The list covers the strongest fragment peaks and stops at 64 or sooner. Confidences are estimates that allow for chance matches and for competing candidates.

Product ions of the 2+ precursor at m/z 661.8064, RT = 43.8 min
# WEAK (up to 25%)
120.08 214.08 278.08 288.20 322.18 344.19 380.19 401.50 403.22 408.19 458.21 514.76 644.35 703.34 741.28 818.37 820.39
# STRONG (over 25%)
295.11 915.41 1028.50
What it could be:
1. FM[+15.9949]IPDANDDIR [99%]
Molecular formula: C56H87N15O20S; Theoretical neutral mass: 1321.5973 Da; Precursor error: +0.8 ppm; Share of listed intensity explained: 86%; Bonds covered: 6 of 10
Annotation:
imm(F) 120.08
y2+ 288.20
b2+ 295.11
b3-CH4SO+ 344.19
y3+ 403.22
b3+ 408.19
y8++ 458.21
y6+ 703.34
y7+ 818.37
y8+ 915.41
y9+ 1028.50

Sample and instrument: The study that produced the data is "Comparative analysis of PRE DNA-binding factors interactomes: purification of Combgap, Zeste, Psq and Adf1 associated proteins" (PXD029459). Origin (species): Drosophila melanogaster. The sample: strain: S2 cells; material: nuclear extract; extract: immunoprecipitation eluate. Proteins were proteolysed with trypsin. The data come from Orbitrap Fusion Lumos.